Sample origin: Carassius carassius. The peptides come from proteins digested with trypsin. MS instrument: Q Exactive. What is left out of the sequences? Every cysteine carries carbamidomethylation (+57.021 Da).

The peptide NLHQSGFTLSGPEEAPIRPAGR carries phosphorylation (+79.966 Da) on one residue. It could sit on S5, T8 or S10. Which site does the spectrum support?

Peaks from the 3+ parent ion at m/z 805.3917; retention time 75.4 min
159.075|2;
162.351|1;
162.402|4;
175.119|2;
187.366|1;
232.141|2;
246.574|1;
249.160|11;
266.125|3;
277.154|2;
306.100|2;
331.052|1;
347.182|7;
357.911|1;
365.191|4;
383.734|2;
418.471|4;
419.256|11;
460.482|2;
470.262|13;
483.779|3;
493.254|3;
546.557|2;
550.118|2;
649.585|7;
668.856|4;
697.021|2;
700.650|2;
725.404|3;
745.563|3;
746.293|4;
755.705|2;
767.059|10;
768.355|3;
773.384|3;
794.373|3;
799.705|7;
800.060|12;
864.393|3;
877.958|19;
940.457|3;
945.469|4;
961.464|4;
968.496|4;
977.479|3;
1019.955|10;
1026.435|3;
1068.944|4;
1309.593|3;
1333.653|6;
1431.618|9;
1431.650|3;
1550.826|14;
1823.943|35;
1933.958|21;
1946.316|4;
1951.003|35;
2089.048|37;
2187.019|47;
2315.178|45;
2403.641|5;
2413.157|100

It is S5, and not T8, that fits y17²⁺ at 877.958 and y15 at 1550.826. y13²⁺ at 668.856, y17²⁺ at 877.958 and y15 at 1550.826 can be explained by S5 but not by S10. The modified residue is S5: NLHQS[+79.9663]GFTLSGPEEAPIRPAGR.

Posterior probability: 99%
Peak annotations: y1 175.119, y2 232.141, b3-H2O 347.182, b3 365.191, y7²⁺ 383.734, y8²⁺ 419.256, y9²⁺ 483.779, b4 493.254, y13²⁺ 668.856, y14²⁺ 725.404, parent-NH3³⁺ 799.705, y17²⁺ 877.958, y18²⁺ 961.464, b13-NH3 1431.618, y15 1550.826, y18-H3PO4 1823.943, y20-H3PO4 2089.048, y20 2187.019